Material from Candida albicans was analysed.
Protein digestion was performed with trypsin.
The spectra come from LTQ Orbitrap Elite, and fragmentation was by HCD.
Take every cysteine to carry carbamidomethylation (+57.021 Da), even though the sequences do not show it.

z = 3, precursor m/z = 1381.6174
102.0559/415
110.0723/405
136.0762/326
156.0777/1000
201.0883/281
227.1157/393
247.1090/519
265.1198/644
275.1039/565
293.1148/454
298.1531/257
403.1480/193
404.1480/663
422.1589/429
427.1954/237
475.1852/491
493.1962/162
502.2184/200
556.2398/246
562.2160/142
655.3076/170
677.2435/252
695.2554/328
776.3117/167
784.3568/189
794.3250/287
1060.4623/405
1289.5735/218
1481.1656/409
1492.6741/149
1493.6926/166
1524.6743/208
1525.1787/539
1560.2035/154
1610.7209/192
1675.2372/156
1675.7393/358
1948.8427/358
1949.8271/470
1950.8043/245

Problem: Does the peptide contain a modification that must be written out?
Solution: Modifications to report: none.

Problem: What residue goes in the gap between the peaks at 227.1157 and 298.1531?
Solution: Taking the difference yields 71.0374, in agreement with alanine (A), residue mass 71.0371.

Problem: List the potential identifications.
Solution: EYEASDVETASPSTVAAEQTKPDEDWFVFEEVEEAAH (confidence 99%)

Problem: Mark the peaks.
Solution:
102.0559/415 a1
110.0723/405 imm(H)
136.0762/326 imm(Y)
156.0777/1000 y1
201.0883/281 internal-EA
227.1157/393 y2
247.1090/519 unassigned
265.1198/644 a2
275.1039/565 b2-H2O
293.1148/454 b2
298.1531/257 y3
403.1480/193 internal-EASD
404.1480/663 b3-H2O
422.1589/429 b3
427.1954/237 y4
475.1852/491 b4-H2O
493.1962/162 b4
502.2184/200 unassigned
556.2398/246 y5
562.2160/142 b5-H2O
655.3076/170 y6
677.2435/252 b6-H2O
695.2554/328 b6
776.3117/167 b7-H2O
784.3568/189 y7
794.3250/287 b7
1060.4623/405 y9
1289.5735/218 unassigned
1481.1656/409 y26++
1492.6741/149 y12
1493.6926/166 unassigned
1524.6743/208 unassigned
1525.1787/539 unassigned
1560.2035/154 y28++
1610.7209/192 unassigned
1675.2372/156 unassigned
1675.7393/358 unassigned
1948.8427/358 y16
1949.8271/470 unassigned
1950.8043/245 unassigned

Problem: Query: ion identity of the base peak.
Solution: The signal at m/z 156.0777 is annotated y1: the last residue (H), charge 1+.

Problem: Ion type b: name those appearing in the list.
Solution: b2, b3, b4, b6 and b7.